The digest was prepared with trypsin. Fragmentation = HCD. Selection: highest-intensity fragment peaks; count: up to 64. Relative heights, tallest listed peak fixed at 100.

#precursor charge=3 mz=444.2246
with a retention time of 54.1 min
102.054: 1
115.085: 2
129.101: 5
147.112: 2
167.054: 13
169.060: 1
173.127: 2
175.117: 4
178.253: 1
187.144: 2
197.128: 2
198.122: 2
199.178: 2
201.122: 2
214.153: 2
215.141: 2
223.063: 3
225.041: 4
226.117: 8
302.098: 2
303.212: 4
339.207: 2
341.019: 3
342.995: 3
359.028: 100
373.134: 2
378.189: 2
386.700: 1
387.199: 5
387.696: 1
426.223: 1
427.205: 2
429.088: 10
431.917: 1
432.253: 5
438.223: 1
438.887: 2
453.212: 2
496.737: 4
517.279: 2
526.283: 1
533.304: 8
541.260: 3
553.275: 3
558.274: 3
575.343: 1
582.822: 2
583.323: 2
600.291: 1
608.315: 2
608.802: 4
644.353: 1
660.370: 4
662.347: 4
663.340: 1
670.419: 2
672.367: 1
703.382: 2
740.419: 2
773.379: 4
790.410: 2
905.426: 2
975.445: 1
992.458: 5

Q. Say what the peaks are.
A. 175.117 [y(1) +R], 303.212 [y(2) +K], 432.253 [y(3) +E], 533.304 [y(4) +T], 662.347 [y(5) +E], 790.410 [y(6) +Q], 905.426 [y(7) +D], 453.212 [y(7) 2+], 992.458 [y(8) +S], 496.737 [y(8) 2+], 553.275 [y(9) 2+ +I], 226.117 [b(2) +PQ], 339.207 [b(3) +I], 541.260 [b(5) +SD], 773.379 [y(6)-NH3], 386.700 [y(6)-H2O 2+], 387.199 [y(6)-NH3 2+], 975.445 [y(8)-NH3], 608.802 [y(10)-NH3 2+], 198.122 [a(2)], 438.223 [prec-H2O 3+], 373.134 [int. DQE], 102.054 [Imm-E]

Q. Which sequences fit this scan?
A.
* PQISDQETEKR (confident)